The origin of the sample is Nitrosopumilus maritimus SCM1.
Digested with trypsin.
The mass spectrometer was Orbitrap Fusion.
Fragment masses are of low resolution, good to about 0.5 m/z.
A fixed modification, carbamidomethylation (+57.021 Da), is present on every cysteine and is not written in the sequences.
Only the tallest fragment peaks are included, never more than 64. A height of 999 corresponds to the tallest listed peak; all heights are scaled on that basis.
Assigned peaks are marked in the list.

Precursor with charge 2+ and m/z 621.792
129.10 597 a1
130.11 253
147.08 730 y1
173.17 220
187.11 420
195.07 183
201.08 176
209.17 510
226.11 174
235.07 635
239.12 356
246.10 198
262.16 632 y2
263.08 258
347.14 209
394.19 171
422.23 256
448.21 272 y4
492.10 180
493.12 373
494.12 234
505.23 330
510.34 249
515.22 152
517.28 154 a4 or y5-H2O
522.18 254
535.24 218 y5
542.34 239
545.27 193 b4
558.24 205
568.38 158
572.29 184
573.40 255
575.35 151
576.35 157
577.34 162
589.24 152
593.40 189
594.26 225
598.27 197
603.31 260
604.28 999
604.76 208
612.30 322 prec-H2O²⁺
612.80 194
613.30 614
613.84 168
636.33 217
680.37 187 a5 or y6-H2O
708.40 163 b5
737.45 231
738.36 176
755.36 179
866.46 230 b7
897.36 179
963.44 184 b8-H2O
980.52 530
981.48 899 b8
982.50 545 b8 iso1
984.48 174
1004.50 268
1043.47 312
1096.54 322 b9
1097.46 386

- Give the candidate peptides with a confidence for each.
  RYPQYSADDK (confident, 99%)

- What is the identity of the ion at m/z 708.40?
  Peak at m/z 708.40, assigned b5: the first 5 residues (RYPQY), charge 1+.